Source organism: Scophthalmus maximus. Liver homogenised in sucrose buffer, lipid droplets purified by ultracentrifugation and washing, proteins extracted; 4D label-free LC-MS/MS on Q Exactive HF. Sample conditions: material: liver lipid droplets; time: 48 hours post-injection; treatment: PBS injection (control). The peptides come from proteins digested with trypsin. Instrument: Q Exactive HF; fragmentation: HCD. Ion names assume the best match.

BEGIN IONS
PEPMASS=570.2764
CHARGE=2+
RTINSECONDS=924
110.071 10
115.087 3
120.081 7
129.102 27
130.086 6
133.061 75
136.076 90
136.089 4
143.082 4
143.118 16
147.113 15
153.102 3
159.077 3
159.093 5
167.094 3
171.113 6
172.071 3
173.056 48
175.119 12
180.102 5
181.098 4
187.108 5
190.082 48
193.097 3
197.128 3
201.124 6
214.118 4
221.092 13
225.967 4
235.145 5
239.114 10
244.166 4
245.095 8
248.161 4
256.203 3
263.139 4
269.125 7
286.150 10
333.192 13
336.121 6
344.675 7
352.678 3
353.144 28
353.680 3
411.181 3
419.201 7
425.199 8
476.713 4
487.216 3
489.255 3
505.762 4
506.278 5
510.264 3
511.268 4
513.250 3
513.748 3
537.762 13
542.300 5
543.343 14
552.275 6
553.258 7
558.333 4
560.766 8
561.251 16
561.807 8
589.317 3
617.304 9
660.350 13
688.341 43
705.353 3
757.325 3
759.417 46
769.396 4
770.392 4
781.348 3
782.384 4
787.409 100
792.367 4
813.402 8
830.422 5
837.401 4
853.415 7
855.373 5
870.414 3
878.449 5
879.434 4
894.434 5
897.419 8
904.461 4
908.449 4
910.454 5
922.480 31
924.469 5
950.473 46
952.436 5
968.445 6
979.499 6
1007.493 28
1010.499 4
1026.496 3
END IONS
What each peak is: y1+ 133.06 | immonium Y 136.08 | internal AV-CO 143.12 | internal AV 171.11 | y2-H2O+ 172.07 | y2-NH3+ 173.06 | y2+ 190.08 | internal YG-CO 193.10 | internal YG 221.09 | internal VY-CO 235.15 | internal VY 263.14 | b2-NH3+ 269.13 | b2+ 286.15 | y3-NH3+ 336.12 | b6++ 344.68 | y3+ 353.14 | b5+ 617.30 | a6+ 660.35 | b6+ 688.34 | a7+ 759.42 | b7-H2O+ 769.40 | b7+ 787.41 | a8+ 922.48 | b8+ 950.47 | a9+ 979.50 | b9+ 1007.49 | y9+ 1010.50
Leading candidate: ERPAYAVYGN
Probability correct: 0.99
Modifications: none
Mass error: -2.2 ppm
Share of listed intensity explained: 62%
Bond coverage: 7 of 9
Precursor neutral mass: 1138.538 Da